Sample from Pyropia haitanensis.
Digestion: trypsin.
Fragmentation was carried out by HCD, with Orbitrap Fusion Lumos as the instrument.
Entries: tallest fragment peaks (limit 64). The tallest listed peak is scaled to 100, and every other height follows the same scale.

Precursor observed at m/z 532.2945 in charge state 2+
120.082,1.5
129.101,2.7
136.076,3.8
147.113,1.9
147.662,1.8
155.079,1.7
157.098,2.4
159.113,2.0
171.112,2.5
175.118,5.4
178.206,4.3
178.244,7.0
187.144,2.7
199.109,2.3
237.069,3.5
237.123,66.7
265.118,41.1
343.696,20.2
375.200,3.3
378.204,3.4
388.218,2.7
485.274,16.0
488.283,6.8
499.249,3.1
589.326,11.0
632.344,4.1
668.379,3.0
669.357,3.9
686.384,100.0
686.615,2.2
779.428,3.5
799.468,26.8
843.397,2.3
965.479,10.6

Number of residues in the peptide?
Length: 9 residues.

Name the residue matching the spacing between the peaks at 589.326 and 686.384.
The interval measures 97.058 and matches proline (P), residue mass 97.053.

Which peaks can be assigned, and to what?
[(175.118, "y(1)"), (375.200, "y(3)"), (488.283, "y(4)"), (589.326, "y(5)"), (686.384, "y(6)"), (343.696, "y(6)++"), (799.468, "y(7)"), (265.118, "b(2)"), (378.204, "b(3)"), (668.379, "y(6)-H2O"), (669.357, "y(6)-NH3"), (237.123, "a(2)"), (171.112, "PT-CO internal"), (199.109, "PT internal"), (136.076, "imm. Y")]

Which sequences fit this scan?
TYLPTIAER
Certainty: firm

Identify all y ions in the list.
y1, y3, y4, y5, y6 and y7.

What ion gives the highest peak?
Ion: y(6). m/z: 686.384. Corresponds to the last 6 residues (PTIAER), charge 1+.

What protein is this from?
Uncharacterized protein (I4F81_010944, A0ACC3CE50, Pyropia yezoensis), residues 233 to 241.

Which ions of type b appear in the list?
b2 and b3.